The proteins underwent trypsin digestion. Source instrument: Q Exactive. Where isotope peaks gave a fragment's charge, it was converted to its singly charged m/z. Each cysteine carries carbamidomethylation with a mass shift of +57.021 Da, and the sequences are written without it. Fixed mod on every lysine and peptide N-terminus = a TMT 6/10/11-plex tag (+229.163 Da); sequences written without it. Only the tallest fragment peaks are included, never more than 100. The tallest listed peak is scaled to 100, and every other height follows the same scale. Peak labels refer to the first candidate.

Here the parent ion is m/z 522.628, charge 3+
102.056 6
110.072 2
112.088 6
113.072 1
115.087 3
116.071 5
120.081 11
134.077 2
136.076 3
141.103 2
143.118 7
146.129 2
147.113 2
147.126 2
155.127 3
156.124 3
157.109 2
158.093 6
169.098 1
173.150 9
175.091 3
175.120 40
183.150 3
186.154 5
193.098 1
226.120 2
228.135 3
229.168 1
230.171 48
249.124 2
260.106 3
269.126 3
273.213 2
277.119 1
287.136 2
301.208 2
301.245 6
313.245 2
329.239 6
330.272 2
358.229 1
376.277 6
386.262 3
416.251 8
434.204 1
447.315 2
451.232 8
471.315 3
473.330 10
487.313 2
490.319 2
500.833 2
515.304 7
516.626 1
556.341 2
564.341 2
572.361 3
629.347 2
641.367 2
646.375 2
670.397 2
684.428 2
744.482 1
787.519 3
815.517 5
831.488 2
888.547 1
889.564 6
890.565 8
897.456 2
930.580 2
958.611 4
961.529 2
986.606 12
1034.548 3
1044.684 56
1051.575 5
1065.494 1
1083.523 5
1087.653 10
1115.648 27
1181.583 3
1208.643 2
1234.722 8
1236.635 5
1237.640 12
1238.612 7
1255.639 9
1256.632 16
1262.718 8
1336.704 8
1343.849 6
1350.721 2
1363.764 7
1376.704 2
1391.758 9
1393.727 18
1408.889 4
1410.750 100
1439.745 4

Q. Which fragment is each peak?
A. 175.120 is y1 +R | 451.232 is y3 +FE | 226.120 is y3^2 | 1051.575 is y6 +NKE | 1237.640 is y8 +GE | 329.239 is b1 +V | 386.262 is b2 +G | 515.304 is b3 +E | 629.347 is b4 +N | 986.606 is b5 +K | 1115.648 is b6 +E | 1262.718 is b7 +F | 1391.758 is b8 +E | 157.109 is y1-18 | 158.093 is y1-17 | 287.136 is y2-17 | 434.204 is y3-17 | 1034.548 is y6-17 | 301.245 is a1 | 487.313 is a3 | 958.611 is a5 | 1087.653 is a6 | 1234.722 is a7 | 1363.764 is a8 | 516.626 is precursor-18^3 | 102.056 is imm(E) | 112.088 is imm(R-17) | 120.081 is imm(F) | 230.171 is whole tag

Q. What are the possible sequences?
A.
1. VGENKEFER, near certain, 99%

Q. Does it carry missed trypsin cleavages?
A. Cleavage was missed after K5, for a total of 1.

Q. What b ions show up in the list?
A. b1, b2, b3, b4, b5, b6, b7 and b8.